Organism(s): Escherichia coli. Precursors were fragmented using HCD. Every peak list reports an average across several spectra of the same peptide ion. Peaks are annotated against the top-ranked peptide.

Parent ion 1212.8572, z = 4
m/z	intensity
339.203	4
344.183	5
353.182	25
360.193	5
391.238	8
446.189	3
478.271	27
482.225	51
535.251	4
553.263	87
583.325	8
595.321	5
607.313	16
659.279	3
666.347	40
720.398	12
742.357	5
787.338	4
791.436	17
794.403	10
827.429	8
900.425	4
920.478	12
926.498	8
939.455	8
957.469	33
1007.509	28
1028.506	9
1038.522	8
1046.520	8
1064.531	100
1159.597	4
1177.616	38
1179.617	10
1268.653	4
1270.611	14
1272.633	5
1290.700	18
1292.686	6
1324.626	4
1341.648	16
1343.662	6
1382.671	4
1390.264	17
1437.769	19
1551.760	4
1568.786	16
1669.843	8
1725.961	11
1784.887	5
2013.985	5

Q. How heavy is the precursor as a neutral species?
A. With 1.00728 as the proton mass, (m/z − 1.00728) × 4 = 4847.400 Da.

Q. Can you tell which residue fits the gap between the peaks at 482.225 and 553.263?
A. The gap amounts to 71.038; the matching residue is alanine (A) at residue mass 71.037.

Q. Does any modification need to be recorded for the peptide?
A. Yes, it carries cyclisation to pyroglutamate on Q1.

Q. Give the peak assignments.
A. 339.203 -> internal PQI, 353.182 -> b3, 391.238 -> y3, 446.189 -> internal TQDT, 478.271 -> y4, 482.225 -> b4, 535.251 -> b5-H2O, 553.263 -> b5, 595.321 -> internal PQIQQ, 607.313 -> y5, 666.347 -> b6, 720.398 -> y6, 791.436 -> y7, 794.403 -> b7, 920.478 -> y8, 939.455 -> b8-H2O, 957.469 -> b8, 1007.509 -> y9, 1028.506 -> b9, 1046.520 -> y10-H2O, 1064.531 -> y10, 1159.597 -> y11-H2O, 1177.616 -> y11, 1270.611 -> b11, 1290.700 -> y12, 1324.626 -> b12-NH3, 1341.648 -> b12, 1437.769 -> y13, 1551.760 -> b14-NH3, 1568.786 -> b14, 1784.887 -> y16, 2013.985 -> y18

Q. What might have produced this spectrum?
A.
1. Q[-17.0265]IQEALQYANQAQVTKPQIQQTQDVTQDTMFLLGSEALESMIK 0.99